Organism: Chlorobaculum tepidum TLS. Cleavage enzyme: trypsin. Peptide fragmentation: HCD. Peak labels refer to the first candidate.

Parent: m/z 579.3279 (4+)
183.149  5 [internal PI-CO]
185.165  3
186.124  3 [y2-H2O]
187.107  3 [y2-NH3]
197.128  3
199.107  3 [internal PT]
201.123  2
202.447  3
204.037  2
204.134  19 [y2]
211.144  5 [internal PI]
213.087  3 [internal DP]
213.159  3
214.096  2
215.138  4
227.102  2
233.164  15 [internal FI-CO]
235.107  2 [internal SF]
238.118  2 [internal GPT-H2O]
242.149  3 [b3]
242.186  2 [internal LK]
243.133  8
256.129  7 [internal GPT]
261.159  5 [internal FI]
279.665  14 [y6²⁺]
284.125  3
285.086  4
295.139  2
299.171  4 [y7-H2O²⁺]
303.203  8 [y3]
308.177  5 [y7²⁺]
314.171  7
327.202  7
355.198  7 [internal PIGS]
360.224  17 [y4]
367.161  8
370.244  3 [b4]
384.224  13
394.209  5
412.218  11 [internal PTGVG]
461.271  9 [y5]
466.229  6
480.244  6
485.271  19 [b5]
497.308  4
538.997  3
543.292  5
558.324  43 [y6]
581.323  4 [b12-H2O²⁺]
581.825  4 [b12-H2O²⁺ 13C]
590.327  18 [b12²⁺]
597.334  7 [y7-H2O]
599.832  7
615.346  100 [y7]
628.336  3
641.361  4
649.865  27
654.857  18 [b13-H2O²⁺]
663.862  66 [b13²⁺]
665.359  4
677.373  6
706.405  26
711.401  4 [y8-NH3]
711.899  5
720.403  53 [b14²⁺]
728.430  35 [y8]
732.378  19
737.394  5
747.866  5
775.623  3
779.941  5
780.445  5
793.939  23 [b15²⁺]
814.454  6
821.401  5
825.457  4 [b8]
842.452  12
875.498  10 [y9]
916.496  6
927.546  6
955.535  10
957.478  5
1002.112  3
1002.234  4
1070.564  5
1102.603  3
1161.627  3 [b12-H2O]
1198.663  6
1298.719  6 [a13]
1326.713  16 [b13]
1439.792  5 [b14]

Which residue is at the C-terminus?
It is lysine (K).

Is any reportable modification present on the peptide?
No.

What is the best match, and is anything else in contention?
AGLKDPSRPIGSFIFLGPTGVGK
Posterior probability: 99%

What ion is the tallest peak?
mz=615.346; ion=y7; description=the last 7 residues (GPTGVGK), charge 1+

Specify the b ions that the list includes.
b3, b4, b5, b8, b12, b13, b14 and b15.

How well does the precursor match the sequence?
That is an error of -0.9 ppm, since the calculated m/z is 579.3284.